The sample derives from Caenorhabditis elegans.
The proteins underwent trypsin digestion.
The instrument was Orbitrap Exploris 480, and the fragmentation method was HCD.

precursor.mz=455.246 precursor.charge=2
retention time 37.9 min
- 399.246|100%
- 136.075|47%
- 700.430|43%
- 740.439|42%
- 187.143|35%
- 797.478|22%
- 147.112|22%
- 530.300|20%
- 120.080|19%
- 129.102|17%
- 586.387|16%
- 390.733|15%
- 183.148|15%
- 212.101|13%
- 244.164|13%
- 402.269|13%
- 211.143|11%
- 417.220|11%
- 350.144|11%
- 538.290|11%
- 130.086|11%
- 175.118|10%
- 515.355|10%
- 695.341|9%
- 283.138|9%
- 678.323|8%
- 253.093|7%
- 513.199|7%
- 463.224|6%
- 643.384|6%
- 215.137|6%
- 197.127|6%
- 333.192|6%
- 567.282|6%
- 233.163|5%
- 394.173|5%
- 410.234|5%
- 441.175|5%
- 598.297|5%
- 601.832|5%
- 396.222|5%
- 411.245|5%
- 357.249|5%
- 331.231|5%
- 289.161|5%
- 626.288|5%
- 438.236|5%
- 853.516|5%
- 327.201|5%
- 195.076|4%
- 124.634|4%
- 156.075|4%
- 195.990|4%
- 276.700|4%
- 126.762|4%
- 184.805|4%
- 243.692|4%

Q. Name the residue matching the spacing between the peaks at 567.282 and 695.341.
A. The step is 128.059; glutamine (Q) has residue mass 128.059 and matches it.

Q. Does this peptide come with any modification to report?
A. Nope.

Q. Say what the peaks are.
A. 147.112: y1, 333.192: y2, 567.282: y4, 695.341: y5, 215.137: b2, 129.102: y1-H2O, 130.086: y1-NH3, 463.224: y3-NH3, 678.323: y5-NH3, 197.127: b2-H2O, 187.143: a2, 120.080: imm(F)

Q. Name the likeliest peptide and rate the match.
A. TIQSFWK, probable, 90%

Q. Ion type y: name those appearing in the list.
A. y1, y2, y4 and y5.

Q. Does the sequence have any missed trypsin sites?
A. Missed cleavages: none.

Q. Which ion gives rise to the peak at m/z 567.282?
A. The m/z 567.282 peak is y4, meaning the last 4 residues (SFWK), charge 1+.